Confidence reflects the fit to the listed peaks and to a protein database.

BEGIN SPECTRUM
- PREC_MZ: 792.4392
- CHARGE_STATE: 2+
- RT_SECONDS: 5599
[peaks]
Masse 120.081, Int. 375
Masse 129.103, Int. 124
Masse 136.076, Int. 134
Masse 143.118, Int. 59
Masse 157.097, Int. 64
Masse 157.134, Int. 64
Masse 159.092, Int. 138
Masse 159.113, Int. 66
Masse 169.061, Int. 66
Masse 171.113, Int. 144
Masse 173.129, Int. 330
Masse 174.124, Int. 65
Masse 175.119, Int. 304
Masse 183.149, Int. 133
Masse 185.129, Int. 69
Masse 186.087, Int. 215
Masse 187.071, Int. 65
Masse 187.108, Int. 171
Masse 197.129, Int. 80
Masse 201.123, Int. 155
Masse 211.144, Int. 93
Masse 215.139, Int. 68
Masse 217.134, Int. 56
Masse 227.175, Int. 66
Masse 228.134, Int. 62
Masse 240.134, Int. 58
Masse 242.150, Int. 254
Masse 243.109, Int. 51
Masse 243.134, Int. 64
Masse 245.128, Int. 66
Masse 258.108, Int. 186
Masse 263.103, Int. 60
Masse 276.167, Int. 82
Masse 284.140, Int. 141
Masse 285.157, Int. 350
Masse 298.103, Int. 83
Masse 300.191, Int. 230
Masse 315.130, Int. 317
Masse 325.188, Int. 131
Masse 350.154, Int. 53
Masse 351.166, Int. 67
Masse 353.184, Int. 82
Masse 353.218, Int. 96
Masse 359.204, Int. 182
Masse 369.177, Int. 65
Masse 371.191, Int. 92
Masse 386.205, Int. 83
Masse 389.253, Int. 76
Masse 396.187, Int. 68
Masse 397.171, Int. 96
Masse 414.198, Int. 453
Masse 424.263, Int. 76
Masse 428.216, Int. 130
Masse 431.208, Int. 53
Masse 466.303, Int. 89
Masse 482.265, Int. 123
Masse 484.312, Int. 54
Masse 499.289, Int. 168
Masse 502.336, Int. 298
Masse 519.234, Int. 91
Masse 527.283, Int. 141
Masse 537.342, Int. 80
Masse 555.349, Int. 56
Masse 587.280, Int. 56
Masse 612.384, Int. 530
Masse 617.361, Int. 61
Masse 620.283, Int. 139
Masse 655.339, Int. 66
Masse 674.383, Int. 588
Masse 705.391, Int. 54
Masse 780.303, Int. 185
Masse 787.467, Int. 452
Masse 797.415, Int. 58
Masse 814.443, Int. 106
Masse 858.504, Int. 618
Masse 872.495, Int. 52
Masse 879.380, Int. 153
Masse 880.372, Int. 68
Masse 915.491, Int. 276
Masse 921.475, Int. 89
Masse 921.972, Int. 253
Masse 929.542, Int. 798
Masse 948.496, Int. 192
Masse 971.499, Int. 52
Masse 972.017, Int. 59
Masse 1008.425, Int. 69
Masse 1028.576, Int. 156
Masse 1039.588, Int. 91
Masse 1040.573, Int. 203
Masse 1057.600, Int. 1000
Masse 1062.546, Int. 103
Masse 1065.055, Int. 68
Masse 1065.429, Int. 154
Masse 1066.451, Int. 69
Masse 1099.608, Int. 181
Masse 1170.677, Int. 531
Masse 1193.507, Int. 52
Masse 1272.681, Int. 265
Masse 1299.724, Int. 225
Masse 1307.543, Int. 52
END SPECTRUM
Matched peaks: 129.103 is a2, 143.118 is int. IG-CO, 157.097 is b2, 157.134 is int. AI-CO, 171.113 is int. IG, 175.119 is y1, 185.129 is int. AI, 186.087 is int. GQ, 197.129 is int. LT-H2O, 215.139 is int. LT, 227.175 is int. LL, 242.150 is int. IQ, 243.134 is int. EI, 258.108 is int. QE, 276.167 is y2, 285.157 is b3, 315.130 is int. GQE, 353.184 is int. QEI-H2O, 371.191 is int. QEI, 386.205 is a4, 389.253 is y3, 396.187 is b4-H2O, 397.171 is b4-NH3, 414.198 is b4, 428.216 is int. GQEI, 499.289 is a5, 502.336 is y4, 527.283 is b5, 617.361 is y5, 655.339 is b6, 674.383 is y6, 705.391 is y13-H2O^2, 787.467 is y7, 797.415 is b8, 858.504 is y8, 929.542 is y9, 1039.588 is y10-H2O, 1040.573 is y10-NH3, 1057.600 is y10, 1170.677 is y11, 1299.724 is y12
ID: VGQEIQAAIGDLLTR (99%)
Formula: C68H118N20O23
Calculated monoisotopic mass: 1582.8679 Da
Mass error: -2.5 ppm
Share of listed intensity explained: 55%
Bond coverage: 13 of 14
Taxon: Myxococcus xanthus
Precursor neutral mass: 1582.864 Da

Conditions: Biological source: Myxococcus xanthus DK 1622. Recorded for this sample: strain: DK1622 derivative. The peptides come from proteins digested with trypsin. Analysis was carried out on Q Exactive.